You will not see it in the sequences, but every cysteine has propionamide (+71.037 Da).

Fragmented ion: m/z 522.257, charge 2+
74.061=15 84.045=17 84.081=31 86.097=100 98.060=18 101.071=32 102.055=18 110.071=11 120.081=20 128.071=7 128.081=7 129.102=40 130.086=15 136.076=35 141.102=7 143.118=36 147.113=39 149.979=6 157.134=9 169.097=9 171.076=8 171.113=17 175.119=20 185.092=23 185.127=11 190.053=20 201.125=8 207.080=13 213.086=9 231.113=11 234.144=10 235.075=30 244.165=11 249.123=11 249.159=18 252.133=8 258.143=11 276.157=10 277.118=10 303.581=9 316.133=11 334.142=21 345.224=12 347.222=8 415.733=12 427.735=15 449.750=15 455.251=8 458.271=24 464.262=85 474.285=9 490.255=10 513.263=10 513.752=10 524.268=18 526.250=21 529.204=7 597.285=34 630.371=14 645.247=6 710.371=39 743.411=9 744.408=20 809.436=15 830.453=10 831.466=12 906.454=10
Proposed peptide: M(+15.99)SVLASYEK [very strong]
Modifications: oxidation on M1
Elemental formula: C45H74N10O16S
Explained intensity: 44%
Precursor neutral mass: 1042.499 Da
Residues whose order the peaks leave open: M1-S2, S6-Y7
Assignments: 147.113 = y1 | 276.157 = y2 | 526.250 = y4 | 597.285 = y5 | 710.371 = y6 | 809.436 = y7 | 235.075 = b2 | 334.142 = b3 | 129.102 = y1-H2O | 130.086 = y1-NH3 | 258.143 = y2-H2O | 171.076 = b2-CH4SO | 316.133 = b3-H2O | 207.080 = a2 | 490.255 = p-CH4SO++ | 513.752 = p-NH3++ | 84.045 = imm. E-H2O | 84.081 = imm. K-NH3 | 86.097 = imm. L/I | 102.055 = imm. E | 136.076 = imm. Y

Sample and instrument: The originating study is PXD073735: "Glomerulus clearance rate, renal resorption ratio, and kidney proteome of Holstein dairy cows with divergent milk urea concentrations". Sampled organism(s): Bos taurus. Experimental condition: strain: German Holstein; material: kidney cortex and medulla; medium: total mixed ration, 15% crude protein. Proteolysis was carried out with trypsin. These spectra were measured on Q Exactive HF.